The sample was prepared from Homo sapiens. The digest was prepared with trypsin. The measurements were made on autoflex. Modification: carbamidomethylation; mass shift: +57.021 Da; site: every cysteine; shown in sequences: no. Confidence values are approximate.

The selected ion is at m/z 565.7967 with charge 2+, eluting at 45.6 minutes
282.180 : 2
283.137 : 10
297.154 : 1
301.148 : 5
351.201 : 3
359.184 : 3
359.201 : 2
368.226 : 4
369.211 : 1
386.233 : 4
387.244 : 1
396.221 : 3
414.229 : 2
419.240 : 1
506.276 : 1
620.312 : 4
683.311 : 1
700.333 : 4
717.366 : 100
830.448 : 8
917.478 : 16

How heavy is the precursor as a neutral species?
Taking the proton mass 1.00728 off the m/z and then multiplying by 2 gives 1129.579 Da.

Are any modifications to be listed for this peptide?
Modifications to report: none.

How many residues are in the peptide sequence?
11 residues in total.

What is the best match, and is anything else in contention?
GGVSIPNSPFR
Confidence: almost certain, 99%

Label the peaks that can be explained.
419.24 = y3 | 506.28 = y4 | 620.31 = y5 | 717.37 = y6 | 359.18 = y6^2+ | 830.45 = y7 | 917.48 = y8 | 301.15 = b4 | 414.23 = b5 | 700.33 = y6-NH3 | 283.14 = b4-H2O | 396.22 = b5-H2O

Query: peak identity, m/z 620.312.
m/z 620.312 is assigned as y5, that is, the last 5 residues (NSPFR), charge 1+.